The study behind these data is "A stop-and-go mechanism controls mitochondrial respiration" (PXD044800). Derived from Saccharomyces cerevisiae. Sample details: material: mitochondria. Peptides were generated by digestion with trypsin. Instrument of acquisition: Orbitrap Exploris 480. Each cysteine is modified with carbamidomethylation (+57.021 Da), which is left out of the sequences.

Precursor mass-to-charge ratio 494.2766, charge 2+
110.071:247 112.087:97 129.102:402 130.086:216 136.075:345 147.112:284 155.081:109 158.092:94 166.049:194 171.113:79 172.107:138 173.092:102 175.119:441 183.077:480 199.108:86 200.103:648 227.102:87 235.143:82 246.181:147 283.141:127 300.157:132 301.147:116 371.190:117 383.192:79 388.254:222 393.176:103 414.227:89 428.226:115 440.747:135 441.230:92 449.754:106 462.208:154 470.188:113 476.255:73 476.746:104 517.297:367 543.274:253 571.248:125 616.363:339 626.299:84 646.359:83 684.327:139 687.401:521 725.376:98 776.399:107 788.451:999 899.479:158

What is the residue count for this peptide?
Residues: 10.

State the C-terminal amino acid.
Lysine, symbol K.

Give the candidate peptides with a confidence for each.
AQTAVEAAVK
Confidence: 0.99

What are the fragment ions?
* 129.102 = y(1)-H2O
* 130.086 = y(1)-NH3
* 147.112 = y(1)
* 155.081 = int TA-H2O
* 171.113 = int AV
* 172.107 = a(2)
* 173.092 = int TA
* 183.077 = b(2)-NH3
* 200.103 = b(2)
* 246.181 = y(2)
* 283.141 = b(3)-H2O
* 300.157 = int AVE
* 301.147 = b(3)
* 371.190 = int AVEA
* 388.254 = y(4)
* 449.754 = y(9)-H2O²⁺
* 517.297 = y(5)
* 616.363 = y(6)
* 687.401 = y(7)
* 788.451 = y(8)
* 899.479 = y(9)-NH3

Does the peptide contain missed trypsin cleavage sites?
No.

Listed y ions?
y1, y2, y4, y5, y6, y7 and y8.